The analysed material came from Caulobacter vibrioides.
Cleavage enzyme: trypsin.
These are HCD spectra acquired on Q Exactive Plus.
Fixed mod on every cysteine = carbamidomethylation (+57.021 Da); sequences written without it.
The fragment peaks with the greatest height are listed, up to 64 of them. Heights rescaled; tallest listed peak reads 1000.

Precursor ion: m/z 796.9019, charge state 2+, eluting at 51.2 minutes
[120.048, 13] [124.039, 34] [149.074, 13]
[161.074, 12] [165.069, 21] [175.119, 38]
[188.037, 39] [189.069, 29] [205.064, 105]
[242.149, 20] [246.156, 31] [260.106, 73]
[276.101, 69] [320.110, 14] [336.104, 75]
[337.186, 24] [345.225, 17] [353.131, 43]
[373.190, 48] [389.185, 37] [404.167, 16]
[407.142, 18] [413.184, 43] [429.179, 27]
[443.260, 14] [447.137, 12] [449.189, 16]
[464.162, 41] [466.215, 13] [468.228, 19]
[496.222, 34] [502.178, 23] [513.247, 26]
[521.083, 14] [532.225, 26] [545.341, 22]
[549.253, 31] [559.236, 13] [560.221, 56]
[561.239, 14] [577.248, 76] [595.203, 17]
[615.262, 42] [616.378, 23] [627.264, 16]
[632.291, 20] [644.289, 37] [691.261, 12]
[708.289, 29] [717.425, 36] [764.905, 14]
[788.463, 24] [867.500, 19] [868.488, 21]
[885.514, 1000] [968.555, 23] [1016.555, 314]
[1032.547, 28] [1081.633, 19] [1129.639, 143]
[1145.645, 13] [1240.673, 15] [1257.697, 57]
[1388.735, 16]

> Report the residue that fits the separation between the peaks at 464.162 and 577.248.
A gap of 113.086 fits leucine or isoleucine (L/I), residue mass 113.084.

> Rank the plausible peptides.
GM(ox)MQLMPATASLVAR - 98%

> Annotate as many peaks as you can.
y1 at 175.12 | y2 at 246.16 | y3 at 345.23 | y5 at 545.34 | y6 at 616.38 | y7 at 717.43 | y8 at 788.46 | y9 at 885.51 | y9++ at 443.26 | y10 at 1016.56 | y11 at 1129.64 | y12 at 1257.70 | y13 at 1388.74 | b2 at 205.06 | b3 at 336.10 | b4 at 464.16 | b5 at 577.25 | b6 at 708.29 | y9-H2O at 867.50 | y9-NH3 at 868.49 | y12-NH3 at 1240.67 | b4-NH3 at 447.14 | b5-CH4SO at 513.25 | b5-H2O at 559.24 | b5-NH3 at 560.22 | b6-CH4SO at 644.29 | b6-NH3 at 691.26 | a5 at 549.25 | parent-CH4SO++ at 764.91 | internal QL at 242.15 | internal MQ at 260.11 | internal MQL at 373.19 | internal M(ox)MQ at 407.14

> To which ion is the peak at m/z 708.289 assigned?
m/z 708.289 represents b6, namely the first 6 residues (GMMQLM), charge 1+.

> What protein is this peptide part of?
Soluble lytic murein transglycosylase SdpA (sdpA, A0A0H3C7P1), residues 554 to 568.